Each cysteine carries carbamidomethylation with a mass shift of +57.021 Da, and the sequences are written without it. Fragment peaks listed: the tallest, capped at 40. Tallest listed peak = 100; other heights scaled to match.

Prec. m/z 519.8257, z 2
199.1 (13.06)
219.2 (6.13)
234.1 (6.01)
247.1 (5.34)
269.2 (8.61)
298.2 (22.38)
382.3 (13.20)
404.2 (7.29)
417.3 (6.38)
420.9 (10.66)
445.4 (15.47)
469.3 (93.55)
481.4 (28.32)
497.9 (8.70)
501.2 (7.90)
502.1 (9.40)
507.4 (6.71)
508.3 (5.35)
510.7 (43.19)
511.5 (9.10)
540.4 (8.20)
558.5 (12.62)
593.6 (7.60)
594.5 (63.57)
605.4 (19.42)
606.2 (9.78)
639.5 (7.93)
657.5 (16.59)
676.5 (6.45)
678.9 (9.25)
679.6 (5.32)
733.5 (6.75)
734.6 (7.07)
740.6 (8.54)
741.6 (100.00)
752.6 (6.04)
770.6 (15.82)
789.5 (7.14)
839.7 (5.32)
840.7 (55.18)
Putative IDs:
1. TPVFLVLNK[+8.0142]	secure
Calculated monoisotopic mass: 1037.6365 Da | Precursor mass error: +0.4 ppm | Backbone bonds with an ion: 7 of 8 | From protein: GTPase Era (era, A6QHB0) | Organism: Staphylococcus aureus | Stretches of unproven order: N8-K9
Annotated peaks: 199.1 [b2], 269.2 [y2], 298.2 [b3 or y5^2], 382.3 [y3], 417.3 [a4], 420.9 [y7^2], 445.4 [b4], 469.3 [y8^2], 481.4 [y4], 510.7 [precursor-H2O^2], 540.4 [b5-H2O], 558.5 [b5], 594.5 [y5], 639.5 [b6-H2O], 657.5 [b6], 741.6 [y6], 752.6 [b7-H2O], 770.6 [b7], 840.7 [y7]

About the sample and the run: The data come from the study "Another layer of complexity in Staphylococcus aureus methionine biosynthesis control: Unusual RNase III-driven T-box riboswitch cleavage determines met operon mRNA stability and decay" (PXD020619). Species sampled: Staphylococcus aureus subsp. aureus str. Newman. The digestion used trypsin. Fragmentation technique: CID. Fragment m/z values are accurate only to about 0.5.